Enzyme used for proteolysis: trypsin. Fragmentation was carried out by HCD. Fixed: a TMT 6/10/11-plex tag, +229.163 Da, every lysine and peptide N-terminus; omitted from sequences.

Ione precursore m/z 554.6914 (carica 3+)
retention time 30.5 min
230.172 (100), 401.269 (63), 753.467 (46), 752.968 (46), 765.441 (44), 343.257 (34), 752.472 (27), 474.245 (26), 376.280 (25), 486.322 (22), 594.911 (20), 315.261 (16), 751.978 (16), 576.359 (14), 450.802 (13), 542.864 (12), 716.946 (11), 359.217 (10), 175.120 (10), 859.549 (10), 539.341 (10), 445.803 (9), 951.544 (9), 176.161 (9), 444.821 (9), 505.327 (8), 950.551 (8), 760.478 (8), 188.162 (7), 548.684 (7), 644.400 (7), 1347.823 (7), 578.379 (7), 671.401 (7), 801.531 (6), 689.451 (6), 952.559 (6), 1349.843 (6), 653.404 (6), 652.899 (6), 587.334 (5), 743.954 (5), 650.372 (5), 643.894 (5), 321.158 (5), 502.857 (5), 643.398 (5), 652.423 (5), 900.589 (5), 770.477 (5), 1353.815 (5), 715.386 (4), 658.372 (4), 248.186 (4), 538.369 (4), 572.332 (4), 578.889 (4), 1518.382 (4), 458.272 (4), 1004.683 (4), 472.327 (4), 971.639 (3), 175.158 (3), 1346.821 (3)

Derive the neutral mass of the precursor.
Taking the proton mass 1.00728 off the m/z and then multiplying by 3 gives 1661.052 Da.

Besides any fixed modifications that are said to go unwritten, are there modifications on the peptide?
No, nothing to report.

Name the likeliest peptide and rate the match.
EDLAGTLKK
Est. probability: 0.99
Competing matches: none in contention

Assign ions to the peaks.
tag ion = 230.172, b1 = 359.217, y1 = 376.280, b2 = 474.245, y5 2+ = 502.857, y6 2+ = 538.369, prec-H2O 3+ = 548.684, b3 = 587.334, y7 2+ = 594.911, b8 2+ = 643.894, b8 2+ isotope = 644.400, y8 2+ = 652.423, b4 = 658.372, b5 = 715.386, y5 = 1004.683

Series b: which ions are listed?
b1, b2, b3, b4, b5 and b8.

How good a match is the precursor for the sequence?
Calc. m/z 554.6850, error +11.5 ppm.

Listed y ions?
y1, y5, y6, y7 and y8.